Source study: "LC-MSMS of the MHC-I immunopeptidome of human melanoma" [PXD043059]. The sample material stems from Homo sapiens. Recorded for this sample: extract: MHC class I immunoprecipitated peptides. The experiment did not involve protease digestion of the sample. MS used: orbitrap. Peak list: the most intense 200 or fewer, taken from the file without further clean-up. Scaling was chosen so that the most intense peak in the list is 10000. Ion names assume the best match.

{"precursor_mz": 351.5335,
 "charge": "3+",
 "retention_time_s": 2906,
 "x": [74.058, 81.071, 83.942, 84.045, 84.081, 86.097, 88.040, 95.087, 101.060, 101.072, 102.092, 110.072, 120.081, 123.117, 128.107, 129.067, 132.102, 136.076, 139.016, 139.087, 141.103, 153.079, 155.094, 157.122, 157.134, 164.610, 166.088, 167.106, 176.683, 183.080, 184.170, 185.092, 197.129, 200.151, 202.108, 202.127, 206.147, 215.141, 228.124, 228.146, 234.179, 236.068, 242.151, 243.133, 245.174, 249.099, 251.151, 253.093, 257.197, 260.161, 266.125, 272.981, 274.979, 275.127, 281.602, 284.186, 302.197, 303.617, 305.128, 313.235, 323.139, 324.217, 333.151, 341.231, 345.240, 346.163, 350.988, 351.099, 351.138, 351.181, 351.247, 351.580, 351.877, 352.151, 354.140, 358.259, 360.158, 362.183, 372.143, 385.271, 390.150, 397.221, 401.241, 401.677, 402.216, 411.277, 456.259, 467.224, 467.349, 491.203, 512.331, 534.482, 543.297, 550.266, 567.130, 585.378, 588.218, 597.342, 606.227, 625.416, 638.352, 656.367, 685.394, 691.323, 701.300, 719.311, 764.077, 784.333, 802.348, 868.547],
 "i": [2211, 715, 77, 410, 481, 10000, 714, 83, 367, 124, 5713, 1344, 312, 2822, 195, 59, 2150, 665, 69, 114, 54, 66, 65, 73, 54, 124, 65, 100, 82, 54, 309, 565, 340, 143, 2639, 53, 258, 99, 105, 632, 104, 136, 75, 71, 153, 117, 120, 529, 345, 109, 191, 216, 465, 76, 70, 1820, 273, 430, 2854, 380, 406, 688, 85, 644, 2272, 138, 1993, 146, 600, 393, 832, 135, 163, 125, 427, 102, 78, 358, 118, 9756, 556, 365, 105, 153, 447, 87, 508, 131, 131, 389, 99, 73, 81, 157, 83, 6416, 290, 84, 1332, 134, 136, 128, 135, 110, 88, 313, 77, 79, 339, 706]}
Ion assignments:
ion	m/z
y1	132.102
y2	260.161
y3	397.221
y5	597.342
b2	228.146
b3	341.231
b4	456.259
y2-H2O	242.151
y2-NH3	243.133
a2	200.151
a3	313.235
Imm-Q-NH3	84.045
Imm-L/I	86.097
Imm-D	88.040
Imm-Q	101.072
Imm-H	110.072
Top candidate: RAIDSIHQL
Confidence: very strong
Chemical formula: C45H77N15O14
Precursor mass error: +1.2 ppm
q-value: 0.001
Source protein: Histone-lysine N-methyltransferase, H3 lysine-79 specific (DOT1L, Q8TEK3)
Location: 80-88
Species: Homo sapiens